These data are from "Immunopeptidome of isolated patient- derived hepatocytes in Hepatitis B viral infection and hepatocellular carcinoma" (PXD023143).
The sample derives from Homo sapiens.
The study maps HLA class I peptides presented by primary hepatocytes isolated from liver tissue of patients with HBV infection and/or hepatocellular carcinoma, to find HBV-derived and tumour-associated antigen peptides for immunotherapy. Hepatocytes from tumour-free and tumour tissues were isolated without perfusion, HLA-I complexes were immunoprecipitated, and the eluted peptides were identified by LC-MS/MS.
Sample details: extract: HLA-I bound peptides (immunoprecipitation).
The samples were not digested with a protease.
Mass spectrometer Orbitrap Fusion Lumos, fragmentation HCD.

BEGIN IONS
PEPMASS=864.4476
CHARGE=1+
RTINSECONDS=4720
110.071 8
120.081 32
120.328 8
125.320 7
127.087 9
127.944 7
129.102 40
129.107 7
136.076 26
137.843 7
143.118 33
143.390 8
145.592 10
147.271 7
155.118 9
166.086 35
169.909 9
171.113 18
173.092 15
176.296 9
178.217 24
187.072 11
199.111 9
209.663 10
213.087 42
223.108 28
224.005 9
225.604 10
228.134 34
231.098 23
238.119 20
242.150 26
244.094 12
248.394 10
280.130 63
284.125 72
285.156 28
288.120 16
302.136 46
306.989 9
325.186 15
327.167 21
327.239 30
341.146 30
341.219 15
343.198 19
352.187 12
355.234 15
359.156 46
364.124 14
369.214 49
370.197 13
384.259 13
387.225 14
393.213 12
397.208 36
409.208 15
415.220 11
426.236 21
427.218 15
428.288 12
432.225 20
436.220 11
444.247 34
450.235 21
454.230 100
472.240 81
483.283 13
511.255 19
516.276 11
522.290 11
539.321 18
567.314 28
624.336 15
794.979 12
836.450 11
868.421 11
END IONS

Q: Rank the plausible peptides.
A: ETALGIGGF (99%)

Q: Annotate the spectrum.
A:
mz,ion
120.081,Imm-F
166.086,y1+
223.108,y2+
228.134,internal GIG
231.098,b2+
242.150,internal ALG
280.130,y3+
285.156,internal GIGG
302.136,b3+
341.219,internal LGIG
343.198,internal TALG
355.234,internal ALGI
387.225,a4+
393.213,y4+
397.208,b4-H2O+
415.220,b4+
444.247,a5+
450.235,y5+
454.230,b5-H2O+
472.240,b5+
567.314,b6-H2O+
624.336,b7-H2O+

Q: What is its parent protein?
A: Protein disulfide-isomerase A6 (PDIA6, Q15084), residues 346 to 354.

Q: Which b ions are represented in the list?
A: b2, b3, b4 and b5.